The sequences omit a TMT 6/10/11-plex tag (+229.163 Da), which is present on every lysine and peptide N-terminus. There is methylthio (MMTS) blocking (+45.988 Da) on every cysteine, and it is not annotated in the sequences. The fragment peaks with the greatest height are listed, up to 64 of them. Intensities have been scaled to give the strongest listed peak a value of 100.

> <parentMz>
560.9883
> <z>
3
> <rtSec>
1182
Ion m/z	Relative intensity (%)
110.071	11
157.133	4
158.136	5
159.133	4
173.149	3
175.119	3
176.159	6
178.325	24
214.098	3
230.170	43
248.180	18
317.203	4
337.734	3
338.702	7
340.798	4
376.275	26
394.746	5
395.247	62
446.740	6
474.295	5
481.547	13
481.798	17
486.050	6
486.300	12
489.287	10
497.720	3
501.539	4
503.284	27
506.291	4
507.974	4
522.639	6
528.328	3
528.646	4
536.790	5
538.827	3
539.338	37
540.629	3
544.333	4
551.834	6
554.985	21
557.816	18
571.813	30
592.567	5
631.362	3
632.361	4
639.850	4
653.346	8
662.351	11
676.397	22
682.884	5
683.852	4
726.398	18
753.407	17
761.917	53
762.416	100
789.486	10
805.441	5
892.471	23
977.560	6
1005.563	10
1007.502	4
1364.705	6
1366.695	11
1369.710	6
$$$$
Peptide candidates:
1) SKDSEHYK (prob. 0.99)
Modified residues: only the fixed ones
Elemental formula: C66[13C]12H124N15[15N]3O22
Calculated monoisotopic mass: 1679.9451 Da
Mass error: -1.2 ppm
Backbone bonds with an ion: 7 of 7
Protein: Calsequestrin-1 (Casq1, O09165)
Observed mass: 1679.943 Da
Residues the ladder does not order: none
Identified fragments: 376.275 (y1+), 539.338 (y2+), 676.397 (y3+), 338.702 (y3++), 805.441 (y4+), 892.471 (y5+), 446.740 (y5++), 1007.502 (y6+), 682.884 (y7++), 317.203 (b1+), 337.734 (b2++), 789.486 (b3+), 395.247 (b3++), 1005.563 (b5+), 503.284 (b5++), 571.813 (b6++), 653.346 (b7++), 977.560 (a5+), 554.985 (precursor-H2O+++), 110.071 (immonium H), 230.170 (intact tag)

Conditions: Species of origin: Mus musculus. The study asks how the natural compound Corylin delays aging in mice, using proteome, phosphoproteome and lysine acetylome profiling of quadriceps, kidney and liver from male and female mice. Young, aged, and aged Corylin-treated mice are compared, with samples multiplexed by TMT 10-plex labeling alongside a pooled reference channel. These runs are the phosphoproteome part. Experimental condition: strain: C57BL/6J; material: quadriceps muscle; extract: TiO2 phosphopeptide enrichment (acetyl-lysine flow-through); sex: male; mixed groups: young, aged, aged + Corylin, pooled reference. Enzyme used for proteolysis: trypsin. The instrument used was Orbitrap Fusion Lumos.